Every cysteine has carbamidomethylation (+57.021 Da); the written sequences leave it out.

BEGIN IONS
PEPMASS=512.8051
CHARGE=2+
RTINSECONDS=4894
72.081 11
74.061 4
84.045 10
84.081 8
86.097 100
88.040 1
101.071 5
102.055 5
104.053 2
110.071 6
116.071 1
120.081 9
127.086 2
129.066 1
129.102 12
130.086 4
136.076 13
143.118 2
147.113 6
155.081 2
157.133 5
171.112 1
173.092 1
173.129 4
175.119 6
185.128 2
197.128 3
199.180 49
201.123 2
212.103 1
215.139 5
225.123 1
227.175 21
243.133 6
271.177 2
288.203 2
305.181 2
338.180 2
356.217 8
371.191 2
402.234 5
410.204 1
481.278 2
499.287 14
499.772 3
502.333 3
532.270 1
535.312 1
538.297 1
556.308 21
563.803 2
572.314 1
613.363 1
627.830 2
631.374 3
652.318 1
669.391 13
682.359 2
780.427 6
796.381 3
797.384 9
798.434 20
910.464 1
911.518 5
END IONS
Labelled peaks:
ion	m/z
y1	147.113
y3	305.181
y4	402.234
y5	499.287
y6	556.308
y7	669.391
y8	798.434
y9	911.518
b2	227.175
b3	356.217
y1-H2O	129.102
y1-NH3	130.086
y5-H2O	481.278
y6-H2O	538.297
y8-H2O	780.427
a2	199.180
internal GP-CO	127.086
internal LG-CO	143.118
internal GP	155.081
internal LG	171.112
internal LQ(deam)-CO	215.139
internal LQ(deam)	243.133
imm(T)	74.061
imm(K-NH3)	84.081
imm(L/I)	86.097
Call: ILQ(deam)LGPPGTK 0.99
Modified residues: deamidation on Q3; Elemental formula: C47H81N11O14; Calculated mass: 1023.5964 Da; Error: -0.8 ppm; Intensity explained: 71%; Species: Mus musculus; Measured neutral mass: 1023.596 Da

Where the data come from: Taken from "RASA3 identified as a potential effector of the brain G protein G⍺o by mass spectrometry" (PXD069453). The specimen is from Mus musculus. Whole brain lysate pretreated with GDP or GTPγS; anti-Gαo or control IgG crosslinked-bead IP; short SDS-PAGE gel plug, in-gel trypsin digestion; nanoACQUITY UPLC C18, Q Exactive Plus DDA HCD. Recorded for this sample: material: whole brain lysate immunoprecipitate; treatment: control IgG IP; extract: gel plug in-gel tryptic digest. Digestion of the proteins employed trypsin. Recorded with HCD fragmentation (instrument: Q Exactive Plus).